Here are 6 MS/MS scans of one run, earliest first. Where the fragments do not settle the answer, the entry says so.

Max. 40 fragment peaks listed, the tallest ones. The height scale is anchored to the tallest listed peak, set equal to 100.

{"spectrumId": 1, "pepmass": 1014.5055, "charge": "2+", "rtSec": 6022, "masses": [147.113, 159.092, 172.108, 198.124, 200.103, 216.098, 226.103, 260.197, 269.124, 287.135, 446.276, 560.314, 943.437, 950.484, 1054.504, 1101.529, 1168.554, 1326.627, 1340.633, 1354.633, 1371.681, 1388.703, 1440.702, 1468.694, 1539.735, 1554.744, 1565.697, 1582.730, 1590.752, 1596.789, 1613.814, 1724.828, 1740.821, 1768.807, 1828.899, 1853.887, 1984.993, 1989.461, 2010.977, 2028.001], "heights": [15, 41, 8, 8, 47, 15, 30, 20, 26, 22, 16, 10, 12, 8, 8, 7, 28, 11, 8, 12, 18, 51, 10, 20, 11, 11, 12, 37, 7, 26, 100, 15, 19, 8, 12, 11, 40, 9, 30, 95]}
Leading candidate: [Carbamyl]-GVSQPQPGRENFQNWLK
Match confidence: 0.85
Runners-up: none of these, probability 0.15
Precursor error: -0.4 ppm
Matched intensity: 75%
Bonds covered: 10 of 16
Species: Rattus norvegicus
Neutral mass: 2026.996 Da
Annotation:
y(1): 147.113
y(2): 260.197
y(3): 446.276
y(4): 560.314
y(11): 1388.703
y(13): 1613.814
y(15): 1828.899
b(2): 200.103
b(3): 287.135
b(9): 950.484
b(12): 1340.633
b(13): 1468.694
b(14): 1582.730
b(15): 1768.807
y(11)-NH3: 1371.681
y(13)-NH3: 1596.789
y(14)-NH3: 1724.828
b(3)-H2O: 269.124
b(14)-NH3: 1565.697
a(2): 172.108
a(13): 1440.702
a(14): 1554.744
a(15): 1740.821
parent: 2028.001
internal-SQ: 216.098
imm(W): 159.092

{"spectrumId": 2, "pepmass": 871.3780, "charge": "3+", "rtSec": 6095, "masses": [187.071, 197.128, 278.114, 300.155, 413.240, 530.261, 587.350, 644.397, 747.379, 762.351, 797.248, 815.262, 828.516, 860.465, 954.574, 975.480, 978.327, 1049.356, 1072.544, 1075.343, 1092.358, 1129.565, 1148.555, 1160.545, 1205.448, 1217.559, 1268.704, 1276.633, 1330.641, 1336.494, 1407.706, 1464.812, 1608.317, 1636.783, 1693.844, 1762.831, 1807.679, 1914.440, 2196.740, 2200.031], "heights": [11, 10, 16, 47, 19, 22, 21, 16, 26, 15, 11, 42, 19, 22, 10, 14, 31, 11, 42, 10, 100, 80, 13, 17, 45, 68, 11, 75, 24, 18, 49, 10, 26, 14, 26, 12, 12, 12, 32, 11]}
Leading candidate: [Carbamyl]-DMHGDSEYNIMFGPDIC[Carbamidomethyl]GPGTKK
Match confidence: 0.40
Runners-up: none of these, probability 0.60
Neutral mass: 2611.112 Da
Annotation:
y(6): 587.350
y(7): 747.379
y(8): 860.465
y(10): 1072.544
y(11): 1129.565
y(12): 1276.633
b(7): 815.262
b(8): 978.327
b(9): 1092.358
b(10): 1205.448
b(11): 1336.494
b(7)-H2O: 797.248
b(9)-NH3: 1075.343
internal-YN: 278.114

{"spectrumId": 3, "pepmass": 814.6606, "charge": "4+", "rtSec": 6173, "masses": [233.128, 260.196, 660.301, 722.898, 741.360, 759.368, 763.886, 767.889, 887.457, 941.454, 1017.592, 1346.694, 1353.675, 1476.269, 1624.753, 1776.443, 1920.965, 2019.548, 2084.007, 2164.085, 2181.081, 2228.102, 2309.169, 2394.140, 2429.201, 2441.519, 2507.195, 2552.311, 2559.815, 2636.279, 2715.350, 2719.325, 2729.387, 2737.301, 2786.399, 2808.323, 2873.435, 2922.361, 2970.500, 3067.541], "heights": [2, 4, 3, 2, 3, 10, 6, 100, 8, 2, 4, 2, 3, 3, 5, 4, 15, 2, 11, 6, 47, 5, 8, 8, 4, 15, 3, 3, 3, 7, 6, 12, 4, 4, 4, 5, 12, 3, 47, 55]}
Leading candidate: STPPSAYGSVKPYTNFDAERDALNIETAIK
Match confidence: 0.90
Precursor error: +1.2 ppm
Matched intensity: 48%
Bonds covered: 11 of 29
Species: Rattus norvegicus
Neutral mass: 3254.613 Da
Annotation:
y(2): 260.196
y(17): 1920.965
y(18): 2084.007
y(19): 2181.081
y(20): 2309.169
y(23): 2552.311
y(24): 2715.350
y(25): 2786.399
y(26): 2873.435
y(27): 2970.500
y(28): 3067.541
y(19)-NH3: 2164.085

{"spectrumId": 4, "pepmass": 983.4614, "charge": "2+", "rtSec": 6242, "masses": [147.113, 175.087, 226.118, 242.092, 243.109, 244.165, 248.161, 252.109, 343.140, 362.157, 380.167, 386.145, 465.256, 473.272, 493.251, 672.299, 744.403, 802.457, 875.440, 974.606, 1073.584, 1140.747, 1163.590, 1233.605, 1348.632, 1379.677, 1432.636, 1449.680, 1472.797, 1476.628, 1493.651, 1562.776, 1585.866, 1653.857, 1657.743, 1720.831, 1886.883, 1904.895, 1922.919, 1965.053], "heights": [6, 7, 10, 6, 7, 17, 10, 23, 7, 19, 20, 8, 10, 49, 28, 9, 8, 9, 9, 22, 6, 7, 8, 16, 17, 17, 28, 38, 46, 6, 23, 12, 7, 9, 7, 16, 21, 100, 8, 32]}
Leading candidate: [Carbamyl]-W[Oxidation]GTLTDC[Carbamidomethyl]VVMRDPQTK
Match confidence: 0.40
Runners-up: none of these, probability 0.60
Neutral mass: 1964.908 Da
Annotation:
y(1): 147.113
y(2): 248.161
y(4): 473.272
y(6): 744.403
y(7): 875.440
y(9): 1073.584
y(10): 1233.605
y(11): 1348.632
y(12): 1449.680
y(13): 1562.776
y(15): 1720.831
b(12): 1493.651
b(3)-H2O: 386.145
b(12)-NH3: 1476.628

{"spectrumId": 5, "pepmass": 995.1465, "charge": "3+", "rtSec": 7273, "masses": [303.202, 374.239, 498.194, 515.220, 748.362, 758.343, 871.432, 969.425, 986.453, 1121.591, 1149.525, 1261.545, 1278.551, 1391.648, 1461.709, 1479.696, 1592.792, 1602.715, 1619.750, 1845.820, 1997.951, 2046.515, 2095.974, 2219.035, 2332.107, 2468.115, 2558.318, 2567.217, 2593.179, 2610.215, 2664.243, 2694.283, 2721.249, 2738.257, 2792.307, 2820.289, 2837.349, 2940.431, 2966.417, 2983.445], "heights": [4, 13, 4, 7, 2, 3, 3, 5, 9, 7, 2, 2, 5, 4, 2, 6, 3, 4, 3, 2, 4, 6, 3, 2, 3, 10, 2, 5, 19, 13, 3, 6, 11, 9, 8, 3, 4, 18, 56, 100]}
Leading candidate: [Carbamyl]-RAEDGSVIDYELIDQDARELYDAGVK
Match confidence: 0.85
Runners-up: none of these, probability 0.15
Precursor error: -1.0 ppm
Matched intensity: 71%
Bonds covered: 16 of 25
Species: Rattus norvegicus
Neutral mass: 2982.418 Da
Annotation:
y(3): 303.202
y(4): 374.239
y(10): 1121.591
y(13): 1479.696
y(14): 1592.792
y(17): 1997.951
b(4): 515.220
b(7): 758.343
b(8): 871.432
b(9): 986.453
b(10): 1149.525
b(11): 1278.551
b(12): 1391.648
b(14): 1619.750
b(19): 2219.035
b(20): 2332.107
b(22): 2610.215
b(24): 2738.257
b(25): 2837.349
y(13)-H2O: 1461.709
y(18)-NH3: 2095.974
y(23)-NH3: 2567.217
b(4)-NH3: 498.194
b(9)-NH3: 969.425
b(11)-NH3: 1261.545
b(14)-NH3: 1602.715
b(16)-NH3: 1845.820
b(22)-NH3: 2593.179
b(23)-NH3: 2664.243
b(24)-NH3: 2721.249
b(25)-NH3: 2820.289
parent: 2983.445

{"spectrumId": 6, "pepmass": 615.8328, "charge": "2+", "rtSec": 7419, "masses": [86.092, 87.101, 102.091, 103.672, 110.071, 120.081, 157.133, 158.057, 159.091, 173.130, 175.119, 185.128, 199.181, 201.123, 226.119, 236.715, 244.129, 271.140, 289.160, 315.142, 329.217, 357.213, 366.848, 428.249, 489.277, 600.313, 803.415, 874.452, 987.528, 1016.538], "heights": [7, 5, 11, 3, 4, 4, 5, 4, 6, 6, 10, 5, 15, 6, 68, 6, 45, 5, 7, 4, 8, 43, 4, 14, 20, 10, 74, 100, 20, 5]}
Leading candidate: [Carbamyl]-SLLAWQSLNR
Match confidence: 0.90
Precursor error: -0.5 ppm
Matched intensity: 86%
Bonds covered: 6 of 9
Neutral mass: 1229.651 Da
Annotation:
y(1): 175.119
y(2): 289.160
y(4): 489.277
y(6): 803.415
y(7): 874.452
y(8): 987.528
b(2): 244.129
b(3): 357.213
b(4): 428.249
y(5)-NH3: 600.313
b(2)-H2O: 226.119
a(3): 329.217
internal-LA-CO: 157.133
internal-SL-CO: 173.130
internal-LA: 185.128
internal-SL: 201.123
internal-WQ: 315.142
imm(W): 159.091

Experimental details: The material is from Rattus norvegicus. The peptides come from proteins digested with trypsin. Which instrument? Q Exactive.